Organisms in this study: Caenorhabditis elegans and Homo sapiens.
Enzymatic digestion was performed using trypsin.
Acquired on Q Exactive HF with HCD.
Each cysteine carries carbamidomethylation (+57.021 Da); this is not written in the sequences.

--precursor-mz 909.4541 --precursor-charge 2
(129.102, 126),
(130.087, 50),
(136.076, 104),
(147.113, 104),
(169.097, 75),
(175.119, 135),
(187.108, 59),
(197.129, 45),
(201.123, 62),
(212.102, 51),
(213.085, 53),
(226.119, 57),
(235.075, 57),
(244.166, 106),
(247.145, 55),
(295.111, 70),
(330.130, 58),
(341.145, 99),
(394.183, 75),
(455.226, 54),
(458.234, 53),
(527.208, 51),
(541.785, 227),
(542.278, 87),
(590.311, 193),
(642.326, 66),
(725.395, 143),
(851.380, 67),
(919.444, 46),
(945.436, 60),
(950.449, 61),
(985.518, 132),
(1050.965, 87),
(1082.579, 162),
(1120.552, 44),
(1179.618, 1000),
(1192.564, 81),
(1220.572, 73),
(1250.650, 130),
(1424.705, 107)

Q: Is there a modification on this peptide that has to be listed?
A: Yes, this peptide carries oxidation on M3.

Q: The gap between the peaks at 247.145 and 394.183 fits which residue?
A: The gap equals 147.038 and corresponds to methionine (M) with oxidation, which has a residue mass of 147.035.

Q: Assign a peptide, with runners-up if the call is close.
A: VFM[Oxidation]SSAPPPYPGIGPER (secure)

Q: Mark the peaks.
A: y1 at 175.12 | y4 at 458.23 | y7 at 725.40 | y9 at 985.52 | y10 at 1082.58 | y10²⁺ at 541.79 | y11 at 1179.62 | y11²⁺ at 590.31 | y12 at 1250.65 | y14 at 1424.71 | b2 at 247.15 | b3 at 394.18 | internal-AP at 169.10 | internal-M[Oxidation]S at 235.08 | internal-FM[Oxidation] at 295.11 | internal-PPPY at 455.23 | Y immonium at 136.08

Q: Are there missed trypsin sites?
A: Zero missed sites.

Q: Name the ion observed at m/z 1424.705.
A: m/z 1424.705, ion y14, the last 14 residues (SSAPPPYPGIGPER), charge 1+.

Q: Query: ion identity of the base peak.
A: Peak m/z 1179.618 -> y11: the last 11 residues (PPPYPGIGPER), charge 1+.